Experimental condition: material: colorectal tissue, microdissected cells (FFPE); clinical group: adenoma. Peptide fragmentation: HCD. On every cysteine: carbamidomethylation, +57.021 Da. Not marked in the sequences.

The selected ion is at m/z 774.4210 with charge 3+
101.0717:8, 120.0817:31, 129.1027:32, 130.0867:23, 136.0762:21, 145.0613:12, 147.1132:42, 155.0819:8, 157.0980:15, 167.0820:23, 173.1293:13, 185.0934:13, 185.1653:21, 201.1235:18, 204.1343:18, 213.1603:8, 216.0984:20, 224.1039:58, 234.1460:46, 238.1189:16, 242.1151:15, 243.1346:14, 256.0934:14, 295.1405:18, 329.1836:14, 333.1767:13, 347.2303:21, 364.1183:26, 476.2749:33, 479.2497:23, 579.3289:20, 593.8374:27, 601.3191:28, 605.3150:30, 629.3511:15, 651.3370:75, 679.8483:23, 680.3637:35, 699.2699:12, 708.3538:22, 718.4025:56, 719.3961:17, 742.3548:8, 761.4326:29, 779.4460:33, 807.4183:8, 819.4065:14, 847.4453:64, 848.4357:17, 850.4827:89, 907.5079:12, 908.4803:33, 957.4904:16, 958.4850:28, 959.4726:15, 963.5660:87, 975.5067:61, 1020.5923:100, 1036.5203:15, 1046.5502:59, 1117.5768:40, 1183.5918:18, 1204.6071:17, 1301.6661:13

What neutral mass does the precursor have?
Neutral mass: 2320.241 Da; formula: (m/z − 1.00728) × 3.

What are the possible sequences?
SGAIIHTVALGPSAAQELEELSK (confident, 99%)

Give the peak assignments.
1020.5923 -> b11 | 850.4827 -> b9 | 963.5660 -> b10 | 651.3370 -> y12++ | 847.4453 -> y7 | 975.5067 -> y8 | 1046.5502 -> y9 | 224.1039 -> GPS-H2O internal | 718.4025 -> y6 | 234.1460 -> y2 | 147.1132 -> y1 | 1117.5768 -> y10 | 779.4460 -> b8 | 476.2749 -> y4 | 129.1027 -> y1-H2O | 605.3150 -> y5 | 761.4326 -> b8-H2O | 958.4850 -> y8-NH3 | 593.8374 -> b13-H2O++ | 479.2497 -> y8-H2O++ | 130.0867 -> y1-NH3 | 679.8483 -> y13++ | 167.0820 -> PS-H2O internal | 347.2303 -> y3 | 579.3289 -> b6 | 216.0984 -> b3 | 201.1235 -> TV internal | 1204.6071 -> y11 | 957.4904 -> y8-H2O | 157.0980 -> PS-CO internal | 629.3511 -> b14-H2O++ | 242.1151 -> GPS internal | 243.1346 -> EL internal | 329.1836 -> b4 | 185.0934 -> PS internal | 173.1293 -> TV-CO internal | 1301.6661 -> y12 | 145.0613 -> b2 | 101.0717 -> immonium Q | 155.0819 -> GP internal

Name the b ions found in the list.
b2, b3, b4, b6, b8, b9, b10 and b11.

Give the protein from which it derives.
Calcium-activated chloride channel regulator 1 (CLCA1, A8K7I4), residues 428 to 450.